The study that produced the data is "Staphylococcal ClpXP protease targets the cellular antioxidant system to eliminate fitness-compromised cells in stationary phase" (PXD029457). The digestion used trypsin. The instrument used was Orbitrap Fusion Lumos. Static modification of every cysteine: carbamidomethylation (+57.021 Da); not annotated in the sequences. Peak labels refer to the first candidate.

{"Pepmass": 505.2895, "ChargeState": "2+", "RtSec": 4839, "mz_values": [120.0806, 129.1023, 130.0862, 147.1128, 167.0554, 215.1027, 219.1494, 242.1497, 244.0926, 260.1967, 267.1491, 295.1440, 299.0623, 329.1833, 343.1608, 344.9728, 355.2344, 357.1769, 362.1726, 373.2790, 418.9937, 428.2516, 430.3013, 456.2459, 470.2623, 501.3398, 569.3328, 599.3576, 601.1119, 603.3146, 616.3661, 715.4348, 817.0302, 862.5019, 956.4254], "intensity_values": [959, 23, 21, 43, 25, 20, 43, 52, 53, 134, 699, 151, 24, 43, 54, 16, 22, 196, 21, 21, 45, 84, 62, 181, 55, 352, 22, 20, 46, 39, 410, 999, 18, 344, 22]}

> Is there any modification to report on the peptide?
The answer is no.

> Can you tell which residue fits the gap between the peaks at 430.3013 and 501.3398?
A residue mass of 71.0371, that of alanine (A), matches the observed gap of 71.0385.

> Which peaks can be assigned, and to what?
| m/z | ion |
|---|---|
| 147.1128 | y1+ |
| 260.1967 | y2+ |
| 373.2790 | y3+ |
| 430.3013 | y4+ |
| 501.3398 | y5+ |
| 616.3661 | y6+ |
| 715.4348 | y7+ |
| 862.5019 | y8+ |
| 295.1440 | b2+ |
| 129.1023 | y1-H2O+ |
| 130.0862 | y1-NH3+ |
| 267.1491 | a2+ |
| 215.1027 | int. VD |
| 242.1497 | int. AGL |
| 244.0926 | int. DAG |
| 343.1608 | int. VDAG |
| 355.2344 | int. AGLI |
| 357.1769 | int. DAGL |
| 362.1726 | int. FVD |
| 120.0806 | F immonium |

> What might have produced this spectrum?
FFVDAGLIK
Confidence in the match: secure

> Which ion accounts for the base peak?
Ion: y7+. m/z: 715.4348. Corresponds to the last 7 residues (VDAGLIK), charge 1+.

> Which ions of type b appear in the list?
b2.

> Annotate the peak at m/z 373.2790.
The signal at m/z 373.2790 corresponds to y3+, namely the last 3 residues (LIK), charge 1+.